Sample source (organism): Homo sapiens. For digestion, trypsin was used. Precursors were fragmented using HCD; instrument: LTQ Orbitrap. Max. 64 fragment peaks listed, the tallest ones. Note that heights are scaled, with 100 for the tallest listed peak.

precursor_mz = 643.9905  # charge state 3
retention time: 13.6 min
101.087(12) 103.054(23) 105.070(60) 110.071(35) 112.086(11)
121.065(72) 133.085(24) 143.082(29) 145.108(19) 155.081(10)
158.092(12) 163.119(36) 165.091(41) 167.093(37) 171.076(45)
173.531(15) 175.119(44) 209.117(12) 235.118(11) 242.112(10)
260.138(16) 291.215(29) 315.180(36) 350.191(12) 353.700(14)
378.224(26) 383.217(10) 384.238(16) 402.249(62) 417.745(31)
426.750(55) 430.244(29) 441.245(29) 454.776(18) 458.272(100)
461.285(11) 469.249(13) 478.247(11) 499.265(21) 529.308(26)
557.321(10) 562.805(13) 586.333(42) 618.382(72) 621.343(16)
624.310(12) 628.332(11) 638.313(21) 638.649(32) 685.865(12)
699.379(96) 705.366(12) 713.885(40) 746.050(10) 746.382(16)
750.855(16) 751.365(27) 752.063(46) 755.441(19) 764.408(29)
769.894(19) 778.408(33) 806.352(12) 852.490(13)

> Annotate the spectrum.
y1: 175.12
y4: 618.38
y5: 755.44
y5^2: 378.22
y6: 852.49
y6^2: 426.75
y9^2: 562.81
y12^2: 750.86
b1: 260.14
b3: 430.24
b6: 806.35
y1-17: 158.09
b4-18: 499.27
a3: 402.25
parent-17^3: 638.31
imm(H): 110.07
imm(R-17): 112.09
whole tag: 145.11
parent-17^3 iso1: 638.65

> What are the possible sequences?
(+144.10)-DGISC(+57.02)EASNPHGNK(+144.10)R
Confidence: fairly confident